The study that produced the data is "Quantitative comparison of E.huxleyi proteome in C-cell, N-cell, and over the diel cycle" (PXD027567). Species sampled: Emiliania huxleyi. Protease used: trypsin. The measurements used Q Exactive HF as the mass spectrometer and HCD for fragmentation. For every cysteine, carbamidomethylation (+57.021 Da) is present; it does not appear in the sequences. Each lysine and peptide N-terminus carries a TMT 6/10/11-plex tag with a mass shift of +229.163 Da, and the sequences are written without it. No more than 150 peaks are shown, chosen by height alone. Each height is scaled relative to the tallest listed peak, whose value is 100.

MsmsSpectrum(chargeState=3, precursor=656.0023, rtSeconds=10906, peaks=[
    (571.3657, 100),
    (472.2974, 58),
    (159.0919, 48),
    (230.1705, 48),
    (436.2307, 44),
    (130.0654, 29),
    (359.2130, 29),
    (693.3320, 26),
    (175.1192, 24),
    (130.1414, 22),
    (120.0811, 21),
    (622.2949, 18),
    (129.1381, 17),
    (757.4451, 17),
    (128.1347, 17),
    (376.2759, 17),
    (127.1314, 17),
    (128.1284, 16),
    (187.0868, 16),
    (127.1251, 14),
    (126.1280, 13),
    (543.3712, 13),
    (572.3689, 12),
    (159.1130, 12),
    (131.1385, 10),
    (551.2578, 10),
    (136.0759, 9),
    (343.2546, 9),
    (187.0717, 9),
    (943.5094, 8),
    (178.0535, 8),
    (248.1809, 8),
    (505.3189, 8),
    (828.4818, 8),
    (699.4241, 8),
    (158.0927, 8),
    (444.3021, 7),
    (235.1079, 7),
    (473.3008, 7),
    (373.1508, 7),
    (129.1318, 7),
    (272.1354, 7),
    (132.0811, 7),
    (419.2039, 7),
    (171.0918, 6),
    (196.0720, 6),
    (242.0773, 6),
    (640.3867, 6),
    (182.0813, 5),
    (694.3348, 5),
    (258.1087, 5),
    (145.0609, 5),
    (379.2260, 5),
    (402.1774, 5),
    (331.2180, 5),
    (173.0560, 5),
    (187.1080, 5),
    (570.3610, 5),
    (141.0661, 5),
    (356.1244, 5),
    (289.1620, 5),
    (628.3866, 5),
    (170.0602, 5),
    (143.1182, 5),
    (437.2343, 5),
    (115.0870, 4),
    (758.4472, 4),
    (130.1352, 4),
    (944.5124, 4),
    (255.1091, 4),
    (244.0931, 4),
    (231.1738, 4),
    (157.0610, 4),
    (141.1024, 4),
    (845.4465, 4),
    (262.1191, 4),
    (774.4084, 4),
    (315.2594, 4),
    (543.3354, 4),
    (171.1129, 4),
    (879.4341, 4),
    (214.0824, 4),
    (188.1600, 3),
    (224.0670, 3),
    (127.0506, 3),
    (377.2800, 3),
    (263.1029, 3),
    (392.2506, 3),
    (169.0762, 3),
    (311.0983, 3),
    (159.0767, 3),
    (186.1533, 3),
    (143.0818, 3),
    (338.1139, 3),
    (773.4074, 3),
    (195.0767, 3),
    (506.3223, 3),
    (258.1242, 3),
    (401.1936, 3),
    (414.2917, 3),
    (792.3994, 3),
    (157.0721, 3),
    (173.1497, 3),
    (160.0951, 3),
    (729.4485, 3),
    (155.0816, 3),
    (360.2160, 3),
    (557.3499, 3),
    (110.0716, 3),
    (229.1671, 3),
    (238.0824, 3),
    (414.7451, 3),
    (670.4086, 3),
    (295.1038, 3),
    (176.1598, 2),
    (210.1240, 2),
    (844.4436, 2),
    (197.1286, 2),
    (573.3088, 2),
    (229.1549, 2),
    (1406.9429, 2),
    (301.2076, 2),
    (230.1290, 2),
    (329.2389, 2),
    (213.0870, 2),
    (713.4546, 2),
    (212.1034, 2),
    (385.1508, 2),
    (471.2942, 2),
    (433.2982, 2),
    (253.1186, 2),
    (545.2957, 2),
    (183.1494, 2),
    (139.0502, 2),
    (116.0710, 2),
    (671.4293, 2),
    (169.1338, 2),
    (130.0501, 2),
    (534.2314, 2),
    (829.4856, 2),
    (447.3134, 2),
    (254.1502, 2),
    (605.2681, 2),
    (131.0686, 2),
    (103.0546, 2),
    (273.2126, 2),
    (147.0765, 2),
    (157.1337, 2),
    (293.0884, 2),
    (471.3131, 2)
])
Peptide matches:
- ELVWADGSSVAADFNR - 0.99
Modifications: only the fixed ones
Molecular formula: C84[13C]4H133N22[15N]O28
Theoretical neutral mass: 1964.9795 Da
Mass error: +2.8 ppm
Explained intensity: 70%
Protein match: Aminotransferase class I/classII large domain-containing protein (EMIHUDRAFT_456646, R1EUC3)
Species: Emiliania huxleyi
Neutral mass: 1964.985 Da
Marked peaks: 115.0870 is AA-CO internal, 120.0811 is immonium F, 126.1280 is tag reporter, 127.0506 is GS-H2O internal, 127.1251 is tag reporter, 127.1314 is tag reporter, 128.1284 is tag reporter, 128.1347 is tag reporter, 129.1318 is tag reporter, 129.1381 is tag reporter, 130.1352 is tag reporter, 130.1414 is tag reporter, 131.1385 is tag reporter, 143.0818 is AA internal, 143.1182 is VA-CO internal, 145.0609 is GS internal, 158.0927 is y(1)-NH3, 159.0767 is AD-CO internal, 159.0919 is immonium W, 159.1130 is SV-CO internal, 160.0951 is immonium W iso1, 171.1129 is VA internal, 173.0560 is DG internal, 175.1192 is y(1), 187.0717 is AD internal, 187.1080 is SV internal, 230.1290 is WA-CO internal, 230.1705 is intact tag, 231.1738 is intact tag iso1, 235.1079 is DF-CO internal, 244.0931 is ADG internal, 258.1087 is AAD internal, 258.1242 is WA internal, 262.1191 is FN internal, 263.1029 is DF internal, 272.1354 is y(2)-NH3, 289.1620 is y(2), 331.2180 is a(1), 359.2130 is b(1), 360.2160 is b(1) iso1, 373.1508 is WAD internal, 419.2039 is y(3)-NH3, 436.2307 is y(3), 437.2343 is y(3) iso1, 444.3021 is a(2), 472.2974 is b(2), 473.3008 is b(2) iso1, 534.2314 is y(4)-NH3, 543.3712 is a(3), 551.2578 is y(4), 571.3657 is b(3), 572.3689 is b(3) iso1, 622.2949 is y(5), 693.3320 is y(6), 694.3348 is y(6) iso1, 729.4485 is a(4), 757.4451 is b(4), 758.4472 is b(4) iso1, 792.3994 is y(7), 828.4818 is b(5), 829.4856 is b(5) iso1, 879.4341 is y(8), 943.5094 is b(6), 944.5124 is b(6) iso1